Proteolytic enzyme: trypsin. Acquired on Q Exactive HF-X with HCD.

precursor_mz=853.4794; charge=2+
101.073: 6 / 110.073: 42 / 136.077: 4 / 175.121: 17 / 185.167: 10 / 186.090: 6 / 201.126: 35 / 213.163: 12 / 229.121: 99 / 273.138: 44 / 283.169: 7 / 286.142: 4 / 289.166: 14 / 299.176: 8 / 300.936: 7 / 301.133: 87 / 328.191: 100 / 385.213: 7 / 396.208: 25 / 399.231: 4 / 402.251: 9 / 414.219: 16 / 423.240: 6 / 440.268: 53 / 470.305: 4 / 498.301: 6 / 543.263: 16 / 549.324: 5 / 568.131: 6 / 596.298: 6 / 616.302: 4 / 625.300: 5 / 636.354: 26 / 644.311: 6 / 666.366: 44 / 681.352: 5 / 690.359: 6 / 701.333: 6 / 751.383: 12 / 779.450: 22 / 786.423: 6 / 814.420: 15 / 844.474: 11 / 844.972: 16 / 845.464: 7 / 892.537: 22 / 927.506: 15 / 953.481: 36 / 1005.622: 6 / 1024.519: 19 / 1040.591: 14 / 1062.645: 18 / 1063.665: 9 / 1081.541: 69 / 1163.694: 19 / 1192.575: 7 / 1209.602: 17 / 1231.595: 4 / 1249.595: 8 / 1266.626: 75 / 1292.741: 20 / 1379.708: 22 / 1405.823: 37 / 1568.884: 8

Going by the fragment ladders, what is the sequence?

The neutral mass of the precursor (m/z 853.4794, 2+) is 1704.944 Da.

y series, read from the C-terminus, starting from water plus a proton (19.018):
y1 175.121: +156.103 = R
y? 440.268: +265.147 = a gap that may be H + K (this step gives no order)
y? 666.366: +226.098 = a gap that may be E + P (this step gives no order)
y? 779.450: +113.084 = L/I
y? 892.537: +113.087 = L/I
y? 1005.622: +113.085 = L/I
y? 1062.645: +57.023 = G
y? 1163.694: +101.049 = T
y? 1292.741: +129.047 = E
y? 1405.823: +113.082 = L/I
y? 1568.884: +163.061 = Y
Taking the last y ion from MH+ leaves 137.07 = H

b series, read from the N-terminus, starting from a proton (1.007):
b2 301.133: +300.126 = a gap that may be H + Y, or N + W (this step gives no order)
b3 414.219: +113.086 = L/I
b4 543.263: +129.044 = E
b5 644.311: +101.048 = T
b6 701.333: +57.022 = G
b7 814.420: +113.087 = L/I
b8 927.506: +113.086 = L/I
b9 1040.591: +113.085 = L/I

Together the steps give HYLETGLLL[226.098 Da][265.147 Da]R, with each open stretch written as its mass. Each L may be isoleucine.

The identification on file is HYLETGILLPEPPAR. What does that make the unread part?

226.098 Da is PE, whose residues add up to 226.095.
265.147 Da is PPA, whose residues add up to 265.143.
The peptide's calculated mass is 1704.920 Da.

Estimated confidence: 0.99
Peaks accounted for: b2 (301.133), y4 (440.268), a2 (273.138), y6 (666.366), imm H (110.073), y13 (1405.823), b3-H2O (396.208), y8 (892.537), y7 (779.450), y12 (1292.741), y11 (1163.694), y10 (1062.645), y1 (175.121), b4 (543.263), precursor-NH3^2 (844.972), b3 (414.219), b8 (927.506), b7 (814.420), b9 (1040.591), precursor-H2O^2 (844.474), y14 (1568.884), b6 (701.333), b5 (644.311), y4-NH3 (423.240), a7 (786.423), y9 (1005.622), imm Y (136.077)
Probable co-eluting peptide: DIVLGQGATTDSFINR [z=2] - b2 (229.121), y2 (289.166), b3 (328.191), y3 (402.251), b5 (498.301), y4 (549.324), y5 (636.354), y6 (751.383), y8 (953.481), y9 (1024.519), y10 (1081.541), y11 (1209.602), y12 (1266.626), y13 (1379.708)